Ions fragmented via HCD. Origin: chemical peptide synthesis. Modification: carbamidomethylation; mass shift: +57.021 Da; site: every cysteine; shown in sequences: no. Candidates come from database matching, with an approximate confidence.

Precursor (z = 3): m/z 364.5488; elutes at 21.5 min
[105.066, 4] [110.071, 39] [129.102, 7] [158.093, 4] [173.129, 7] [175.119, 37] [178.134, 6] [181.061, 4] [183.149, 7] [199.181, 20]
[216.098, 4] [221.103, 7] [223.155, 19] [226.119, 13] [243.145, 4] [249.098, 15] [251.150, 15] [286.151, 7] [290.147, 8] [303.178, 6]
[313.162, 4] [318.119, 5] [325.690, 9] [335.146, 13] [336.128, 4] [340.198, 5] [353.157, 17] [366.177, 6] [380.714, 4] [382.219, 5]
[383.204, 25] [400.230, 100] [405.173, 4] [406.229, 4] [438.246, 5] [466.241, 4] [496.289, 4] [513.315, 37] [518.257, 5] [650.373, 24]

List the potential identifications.
  LLSQHLPQR	secure

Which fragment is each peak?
{"immonium H": 110.071, "y1-NH3": 158.093, "y1": 175.119, "a2": 199.181, "internal SQ": 216.098, "internal HL-CO": 223.155, "internal PQ": 226.119, "internal HL": 251.150, "y2-NH3": 286.151, "y2": 303.178, "y5^2": 325.690, "internal SQH-H2O": 335.146, "internal SQH": 353.157, "y3-H2O": 382.219, "y3-NH3": 383.204, "y3": 400.230, "internal LSQH": 466.241, "y4-NH3": 496.289, "y4": 513.315, "y5": 650.373}

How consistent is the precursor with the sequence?
The deviation from the calculated m/z of 364.5489 is -0.1 ppm.

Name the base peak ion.
Ion: y3. m/z: 400.230. Corresponds to the last 3 residues (PQR), charge 1+.